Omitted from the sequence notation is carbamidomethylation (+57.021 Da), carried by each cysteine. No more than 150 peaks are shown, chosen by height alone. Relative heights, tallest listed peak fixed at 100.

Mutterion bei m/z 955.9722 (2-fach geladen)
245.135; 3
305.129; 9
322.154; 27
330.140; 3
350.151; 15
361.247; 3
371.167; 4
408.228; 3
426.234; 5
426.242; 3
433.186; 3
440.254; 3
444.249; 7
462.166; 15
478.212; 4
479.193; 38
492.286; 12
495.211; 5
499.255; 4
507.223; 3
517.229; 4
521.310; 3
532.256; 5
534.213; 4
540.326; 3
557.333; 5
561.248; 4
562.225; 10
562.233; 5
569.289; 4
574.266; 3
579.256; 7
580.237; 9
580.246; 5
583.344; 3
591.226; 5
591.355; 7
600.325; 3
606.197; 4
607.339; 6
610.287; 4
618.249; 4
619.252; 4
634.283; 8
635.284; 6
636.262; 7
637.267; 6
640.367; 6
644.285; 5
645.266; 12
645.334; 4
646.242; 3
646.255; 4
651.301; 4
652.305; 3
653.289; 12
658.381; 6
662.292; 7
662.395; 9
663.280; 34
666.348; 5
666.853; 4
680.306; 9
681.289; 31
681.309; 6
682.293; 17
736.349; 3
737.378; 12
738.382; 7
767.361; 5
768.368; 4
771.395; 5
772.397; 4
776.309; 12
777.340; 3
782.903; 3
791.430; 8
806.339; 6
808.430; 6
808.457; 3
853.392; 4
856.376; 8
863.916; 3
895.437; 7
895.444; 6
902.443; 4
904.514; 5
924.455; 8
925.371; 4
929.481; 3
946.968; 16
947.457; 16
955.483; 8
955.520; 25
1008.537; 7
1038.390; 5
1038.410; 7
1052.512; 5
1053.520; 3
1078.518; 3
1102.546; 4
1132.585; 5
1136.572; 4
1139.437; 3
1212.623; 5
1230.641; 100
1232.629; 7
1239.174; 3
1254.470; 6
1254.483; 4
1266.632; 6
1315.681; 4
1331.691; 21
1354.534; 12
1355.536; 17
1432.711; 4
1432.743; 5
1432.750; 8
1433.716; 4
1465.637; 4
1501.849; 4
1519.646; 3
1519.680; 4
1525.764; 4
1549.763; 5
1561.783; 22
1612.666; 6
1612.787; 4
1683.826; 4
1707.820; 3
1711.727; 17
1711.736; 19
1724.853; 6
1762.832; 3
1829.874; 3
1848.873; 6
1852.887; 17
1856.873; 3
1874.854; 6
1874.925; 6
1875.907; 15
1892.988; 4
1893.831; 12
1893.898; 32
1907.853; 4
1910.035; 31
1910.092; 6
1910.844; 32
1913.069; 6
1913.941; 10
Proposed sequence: WYQ(deam)TTPDNLEAVMTLK (confidence 60%) / WYQTTPDNLEAVMTLK at M+1 (confidence 40%)
Precursor neutral mass: 1909.930 Da
Ions assigned (first sequence):
| m/z | ion |
|---|---|
| 322.154 | a2 |
| 350.151 | b2 |
| 361.247 | y3 |
| 444.249 | y8-NH3++ |
| 462.166 | b3-NH3 |
| 479.193 | b3 |
| 492.286 | y4 |
| 495.211 | internal YQ(deam)TT |
| 562.233 | b4-H2O |
| 580.237 | b4 |
| 591.355 | y5 |
| 662.395 | y6 |
| 663.280 | b5-H2O |
| 666.348 | y12++ |
| 666.853 | y12++ isotope |
| 681.289 | b5 |
| 682.293 | b5 isotope |
| 791.430 | y7 |
| 904.514 | y8 |
| 946.968 | prec-H2O++ |
| 947.457 | prec-NH3++ |
| 1212.623 | y11-H2O |
| 1230.641 | y11 |
| 1331.691 | y12 |
| 1432.743 | y13 |
| 1561.783 | y14 |
| 1707.820 | y15-NH3 |
| 1724.853 | y15 |

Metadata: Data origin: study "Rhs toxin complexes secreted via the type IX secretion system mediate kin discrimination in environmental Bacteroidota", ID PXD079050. Source organism: Chryseobacterium nematophagum. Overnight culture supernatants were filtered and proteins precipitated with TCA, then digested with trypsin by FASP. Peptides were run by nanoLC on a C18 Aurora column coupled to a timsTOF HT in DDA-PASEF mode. Experimental condition: material: culture supernatant (secreted proteins); time: overnight culture; extract: TCA precipitation. The proteins had been digested by trypsin. Data acquired on timsTOF HT.